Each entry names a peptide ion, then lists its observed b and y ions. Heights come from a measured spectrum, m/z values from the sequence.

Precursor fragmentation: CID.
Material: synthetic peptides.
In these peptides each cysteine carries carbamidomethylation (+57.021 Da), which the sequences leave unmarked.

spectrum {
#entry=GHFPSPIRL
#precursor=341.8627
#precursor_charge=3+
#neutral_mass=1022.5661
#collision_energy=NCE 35
m/z, I(rel), ion
132.102, 5, y1
195.088, 58, b2
201.147, 1, y3++
220.108, 3, b4++
249.674, 999, y4++
263.624, 430, b5++
288.203, 21, y2
293.190, 2, y5++
312.150, 74, b6++
341.716, 1, y6++
342.156, 5, b3
368.692, 23, b7++
401.287, 102, y3
415.250, 5, y7++
439.209, 36, b4
446.743, 24, b8++
498.340, 599, y4
526.241, 234, b5
585.372, 5, y5
623.294, 1, b6
}

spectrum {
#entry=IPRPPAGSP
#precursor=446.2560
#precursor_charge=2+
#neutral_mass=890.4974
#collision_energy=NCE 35
m/z, I(rel), ion
203.103, 83, y2
211.144, 65, b2
260.124, 39, y3
281.179, 5, b5++
331.161, 74, y4
345.208, 46, b7++
367.245, 73, b3
388.724, 999, b8++
389.714, 884, y8++
428.214, 745, y5
464.298, 28, b4
525.267, 85, y6
561.351, 10, b5
632.388, 79, b6
681.368, 147, y7
689.409, 83, b7
776.441, 906, b8
778.421, 116, y8
}

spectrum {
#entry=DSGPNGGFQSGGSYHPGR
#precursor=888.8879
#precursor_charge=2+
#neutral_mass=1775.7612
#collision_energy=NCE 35
m/z, I(rel), ion
329.193, 280, y3
357.140, 7, b4
459.215, 2, y9++
466.252, 116, y4
471.183, 14, b5
523.244, 4, y10++
528.205, 10, b6
585.226, 14, b7
596.778, 7, y11++
625.289, 2, y12++
629.315, 25, y5
710.821, 14, y14++
716.347, 50, y6
732.295, 123, b8
759.348, 152, y15++
773.321, 53, b16++
773.369, 53, y7
787.858, 264, y16++
830.390, 83, y8
831.374, 999, y17++
860.353, 18, b9
917.422, 138, y9
947.385, 12, b10
1004.407, 12, b11
1045.481, 88, y10
1061.428, 4, b12
1148.460, 16, b13
1192.549, 63, y11
1249.571, 43, y12
1306.592, 50, y13
1311.524, 17, b14
1420.635, 56, y14
1448.583, 330, b15
1545.635, 15, b16
1574.709, 2, y16
1602.657, 24, b17
}

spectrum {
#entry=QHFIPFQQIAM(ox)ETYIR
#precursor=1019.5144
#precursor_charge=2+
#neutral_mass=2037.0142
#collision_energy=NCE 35
m/z, I(rel), ion
413.193, 51, b3
451.266, 33, y3
526.277, 112, b4
552.314, 81, y4
570.303, 37, b9++
623.330, 8, b5
679.340, 9, b11++
681.357, 44, y5
708.353, 11, y11++
756.879, 213, y12++
770.398, 22, b6
794.385, 43, b13++
813.421, 204, y13++
828.392, 82, y6
875.917, 137, b14++
886.956, 117, y14++
898.457, 56, b7
899.429, 138, y7
955.485, 213, y15++
1012.513, 93, y8
1026.516, 9, b8
1139.600, 13, b9
1140.572, 79, y9
1268.630, 65, y10
1357.672, 6, b11
1415.699, 5, y11
1486.715, 18, b12
1512.752, 999, y12
1587.762, 2, b13
1625.836, 67, y13
1750.826, 2, b14
1772.904, 62, y14
}

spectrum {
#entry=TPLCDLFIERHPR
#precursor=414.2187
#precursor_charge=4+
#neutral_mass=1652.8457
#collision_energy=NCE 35
m/z, I(rel), ion
136.589, 5, y2++
137.082, 5, y3+++
175.119, 17, y1
189.115, 60, y4+++
199.108, 47, b2
205.119, 3, y3++
232.130, 2, y5+++
269.824, 71, y6+++
272.172, 39, y2
283.169, 50, y4++
312.192, 14, b3
318.847, 296, y7+++
347.691, 180, y5++
356.542, 444, y8+++
394.884, 54, y9+++
404.233, 735, y6++
409.231, 4, y3
448.228, 78, y10+++
461.568, 40, b11+++
472.222, 28, b4
477.767, 999, y7++
485.922, 341, y11+++
493.919, 5, b12+++
518.273, 474, y12+++
534.309, 126, y8++
565.332, 32, y4
587.249, 492, b5
591.823, 46, y9++
623.318, 9, b10++
671.838, 56, y10++
691.848, 7, b11++
694.374, 1, y5
700.333, 198, b6
728.380, 11, y11++
847.402, 22, b7
960.486, 1, b8
1089.529, 4, b9
}

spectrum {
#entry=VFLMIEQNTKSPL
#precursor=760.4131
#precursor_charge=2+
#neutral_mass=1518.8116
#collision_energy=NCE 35
m/z, I(rel), ion
229.155, 204, y2
247.144, 12, b2
316.187, 172, y3
330.190, 1, y6++
360.228, 29, b3
394.219, 3, y7++
444.282, 48, y4
491.269, 24, b4
515.282, 8, y9++
545.329, 49, y5
580.803, 22, y10++
602.823, 22, b10++
604.353, 51, b5
637.345, 84, y11++
646.339, 52, b11++
659.372, 44, y6
694.866, 196, b12++
710.879, 19, y12++
733.395, 49, b6
787.431, 32, y7
861.454, 43, b7
916.473, 74, y8
975.497, 55, b8
1029.557, 47, y9
1076.544, 92, b9
1160.598, 34, y10
1204.639, 393, b10
1273.682, 87, y11
1291.672, 999, b11
1388.724, 4, b12
}

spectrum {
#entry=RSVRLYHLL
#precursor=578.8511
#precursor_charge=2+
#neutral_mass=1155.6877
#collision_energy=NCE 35
m/z, I(rel), ion
244.140, 23, b2
245.186, 117, y2
250.159, 30, b4++
273.158, 15, y4++
306.701, 23, b5++
343.209, 29, b3
382.245, 133, y3
388.232, 60, b6++
407.750, 10, y6++
456.762, 577, b7++
457.285, 568, y7++
499.310, 893, b4
500.801, 79, y8++
513.304, 999, b8++
545.308, 121, y4
612.394, 39, b5
658.392, 44, y5
775.457, 60, b6
814.493, 16, y6
912.516, 41, b7
913.562, 152, y7
1000.594, 203, y8
1025.600, 23, b8
}

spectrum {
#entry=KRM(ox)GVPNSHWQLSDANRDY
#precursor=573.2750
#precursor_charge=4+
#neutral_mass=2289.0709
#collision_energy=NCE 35
m/z, I(rel), ion
182.081, 111, y1
196.781, 6, b5+++
216.623, 11, b3++
227.108, 5, y3++
229.132, 5, b6+++
245.134, 10, b4++
267.146, 2, b7+++
284.130, 7, y4++
285.203, 12, b2
294.668, 205, b5++
296.157, 24, b8+++
297.108, 28, y2
319.648, 48, y5++
341.843, 12, b9+++
343.194, 23, b6++
377.162, 22, y6++
400.216, 17, b7++
403.870, 81, b10+++
420.678, 49, y7++
432.239, 73, b3
446.556, 999, b11+++
453.209, 64, y3
468.881, 95, y11+++
477.220, 54, y8++
484.251, 500, b12+++
489.260, 21, b4
497.892, 37, y12+++
512.261, 476, b9++
513.261, 504, b13+++
535.906, 16, y13+++
541.249, 85, y9++
551.604, 513, b14+++
567.252, 174, y4
568.257, 31, y14+++
575.283, 2, b15+++
588.329, 113, b5
601.280, 18, y15+++
605.301, 240, b10++
613.297, 21, b16+++
620.287, 20, y16+++
634.289, 136, y10++
638.289, 320, y5
665.331, 72, b17+++
669.299, 524, y17+++
669.330, 524, b11++
685.381, 19, b6
702.818, 17, y11++
703.673, 192, b18+++
721.333, 47, y18+++
725.872, 212, b12++
746.334, 65, y12++
753.316, 459, y6
769.388, 253, b13++
799.424, 6, b7
803.356, 32, y13++
826.902, 101, b14++
840.348, 485, y7
851.882, 574, y14++
862.420, 16, b15++
886.456, 7, b8
901.416, 13, y15++
919.442, 8, b16++
953.432, 216, y8
997.492, 4, b17++
1003.445, 2, y17++
1023.515, 1, b9
1081.491, 15, y9
1081.495, 15, y18++
1209.595, 1, b10
1267.570, 4, y10
1404.629, 1, y11
1491.661, 1, y12
}

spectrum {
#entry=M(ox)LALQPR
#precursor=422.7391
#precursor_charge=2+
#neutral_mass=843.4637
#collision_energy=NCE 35
m/z, I(rel), ion
175.119, 261, y1
257.161, 41, y4++
261.127, 572, b2
272.172, 365, y2
332.164, 423, b3
349.221, 68, y6++
400.230, 550, y3
445.248, 104, b4
513.314, 605, y4
573.307, 233, b5
584.352, 999, y5
670.359, 62, b6
697.436, 169, y6
}

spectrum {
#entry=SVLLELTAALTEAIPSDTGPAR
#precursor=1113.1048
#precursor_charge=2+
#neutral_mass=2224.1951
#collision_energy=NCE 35
m/z, I(rel), ion
501.278, 37, y5
542.318, 7, b5
557.280, 16, y11++
616.305, 7, y6
655.403, 10, b6
703.337, 31, y7
756.450, 41, b7
785.907, 20, y16++
800.390, 999, y8
827.487, 132, b8
842.449, 6, y17++
898.524, 45, b9
913.474, 109, y9
963.513, 67, y19++
984.511, 67, y10
1011.608, 50, b10
1020.055, 67, y20++
1069.589, 19, y21++
1214.601, 116, y12
1241.699, 8, b12
1312.736, 47, b13
1327.685, 85, y13
1398.722, 49, y14
1425.820, 255, b14
1469.759, 58, y15
1522.873, 45, b15
1570.807, 92, y16
1683.891, 10, y17
1724.932, 21, b17
1812.934, 72, y18
}

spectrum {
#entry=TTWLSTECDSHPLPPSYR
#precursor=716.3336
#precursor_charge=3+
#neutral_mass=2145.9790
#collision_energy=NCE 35
m/z, I(rel), ion
203.103, 5, b2
213.111, 2, y3++
261.637, 1, y4++
310.164, 8, y5++
389.182, 70, b3
415.232, 7, y7++
425.214, 1, y3
502.266, 86, b4
522.267, 7, y4
584.791, 17, y10++
589.298, 22, b5
619.320, 40, y5
659.772, 5, b11++
664.806, 97, y11++
690.346, 16, b6
708.298, 54, b12++
729.328, 95, y12++
779.851, 268, y13++
813.367, 3, b14++
819.388, 7, b7
823.367, 999, y14++
829.457, 25, y7
861.893, 15, b15++
879.909, 471, y15++
966.516, 3, y8
972.949, 594, y16++
979.419, 5, b8
986.941, 3, b17++
1023.473, 6, y17++
1053.548, 4, y9
1094.446, 10, b9
1168.575, 2, y10
1181.478, 8, b10
1318.537, 1, b11
1528.674, 2, b13
}